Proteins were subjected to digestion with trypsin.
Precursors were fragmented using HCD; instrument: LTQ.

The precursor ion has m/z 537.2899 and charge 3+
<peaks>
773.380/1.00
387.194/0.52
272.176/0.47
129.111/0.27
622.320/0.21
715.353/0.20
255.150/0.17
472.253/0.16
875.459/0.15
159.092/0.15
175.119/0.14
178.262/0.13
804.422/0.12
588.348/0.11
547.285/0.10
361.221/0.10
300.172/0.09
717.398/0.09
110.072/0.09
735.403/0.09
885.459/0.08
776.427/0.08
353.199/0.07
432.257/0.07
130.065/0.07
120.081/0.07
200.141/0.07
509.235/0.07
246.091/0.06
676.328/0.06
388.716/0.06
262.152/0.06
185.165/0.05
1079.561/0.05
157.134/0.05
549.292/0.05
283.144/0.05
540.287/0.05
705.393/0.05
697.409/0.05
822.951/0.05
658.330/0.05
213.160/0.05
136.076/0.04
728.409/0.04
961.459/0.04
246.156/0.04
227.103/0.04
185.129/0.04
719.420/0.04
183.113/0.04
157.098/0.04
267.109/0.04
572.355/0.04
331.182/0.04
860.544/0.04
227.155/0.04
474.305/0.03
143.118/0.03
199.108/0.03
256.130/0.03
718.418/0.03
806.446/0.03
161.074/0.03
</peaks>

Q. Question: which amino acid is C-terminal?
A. Arginine (R)

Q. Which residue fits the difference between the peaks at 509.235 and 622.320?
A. It works out to 113.085, which fits leucine or isoleucine (L/I) (residue mass 113.084).

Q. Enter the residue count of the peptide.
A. Residues: 14.

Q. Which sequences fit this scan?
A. HEIELIASENIVSR (almost certain, 99%)

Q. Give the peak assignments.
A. y1 (175.119) | y2 (262.152) | y3 (361.221) | y4 (474.305) | y5 (588.348) | y6 (717.398) | y7 (804.422) | y8 (875.459) | b2 (267.109) | b4 (509.235) | b5 (622.320) | b6 (735.403) | b7 (806.446) | Imm-H (110.072)

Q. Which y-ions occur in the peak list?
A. y1, y2, y3, y4, y5, y6, y7 and y8.

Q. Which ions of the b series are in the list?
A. b2, b4, b5, b6 and b7.

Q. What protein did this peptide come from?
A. Serine hydroxymethyltransferase (glyA, Q2KA25), residues 34 to 47.